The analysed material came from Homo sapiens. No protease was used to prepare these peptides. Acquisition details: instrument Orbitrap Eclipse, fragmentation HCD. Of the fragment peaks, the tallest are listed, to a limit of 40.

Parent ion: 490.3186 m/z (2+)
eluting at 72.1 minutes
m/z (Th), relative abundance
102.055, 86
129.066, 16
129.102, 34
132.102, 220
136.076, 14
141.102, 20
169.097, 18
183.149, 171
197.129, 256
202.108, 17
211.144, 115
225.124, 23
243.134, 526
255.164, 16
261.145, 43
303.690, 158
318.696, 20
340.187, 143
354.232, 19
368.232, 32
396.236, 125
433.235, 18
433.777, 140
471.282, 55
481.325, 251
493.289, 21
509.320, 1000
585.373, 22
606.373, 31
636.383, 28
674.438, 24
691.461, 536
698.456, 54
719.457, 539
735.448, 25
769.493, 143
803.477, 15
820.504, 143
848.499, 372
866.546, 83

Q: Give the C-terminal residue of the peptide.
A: L/I, leucine or isoleucine.

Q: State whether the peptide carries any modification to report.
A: Negative.

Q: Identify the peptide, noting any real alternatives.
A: LPALRPTVL - high, 99%

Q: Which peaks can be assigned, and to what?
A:
m/z 132.102: y1
m/z 183.149: a2
m/z 211.144: b2
m/z 433.777: y8^2+
m/z 585.373: y5
m/z 698.456: y6
m/z 769.493: y7
m/z 866.546: y8
Looks chimeric with: RPAAIPIEI/2 at m/z 490.30, with y2 261.145, b4 396.236, y4 471.282, b5 509.320, b6 606.373, b7 719.457, b8 848.499